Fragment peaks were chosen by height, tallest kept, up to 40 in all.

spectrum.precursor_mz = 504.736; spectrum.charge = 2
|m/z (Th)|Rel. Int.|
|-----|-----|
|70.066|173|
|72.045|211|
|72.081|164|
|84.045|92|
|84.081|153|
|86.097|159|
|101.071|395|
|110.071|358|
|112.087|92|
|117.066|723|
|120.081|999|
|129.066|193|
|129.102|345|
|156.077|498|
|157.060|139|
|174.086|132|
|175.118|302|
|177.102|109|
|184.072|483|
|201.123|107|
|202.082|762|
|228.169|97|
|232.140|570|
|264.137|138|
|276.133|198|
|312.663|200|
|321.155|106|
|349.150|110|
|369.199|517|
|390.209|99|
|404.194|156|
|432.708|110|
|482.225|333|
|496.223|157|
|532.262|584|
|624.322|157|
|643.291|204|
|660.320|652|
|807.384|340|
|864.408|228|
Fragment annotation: y1 +R = 175.118 | y2 +G = 232.140 | y3 +H = 369.199 | y4 +Y = 532.262 | y5 +Q = 660.320 | y6 +F = 807.384 | y6(2+) = 404.194 | y7 +G = 864.408 | y7(2+) = 432.708 | b2 +[Carbamidomethyl]-SG = 202.082 | b3 +F = 349.150 | y5-NH3 = 643.291 | b2-H2O = 184.072 | a1 = 117.066 | a2 = 174.086 | a3 = 321.155 | prec-NH3(2+) = 496.223 | FQ internal = 276.133 | immonium Q-NH3 = 84.045 | immonium Q = 101.071 | immonium H = 110.071 | immonium R-NH3 = 112.087 | immonium F = 120.081
ID: [Carbamidomethyl]-SGFQYHGR
Confidence: strong, 90%
Formula: C44H61N15O13; Share of listed intensity explained: 72%; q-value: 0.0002; Residues the ladder does not order: none

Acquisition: Sample conditions: method: data-dependent acquisition. The peptides come from proteins digested with trypsin. Spectra were acquired by HCD fragmentation.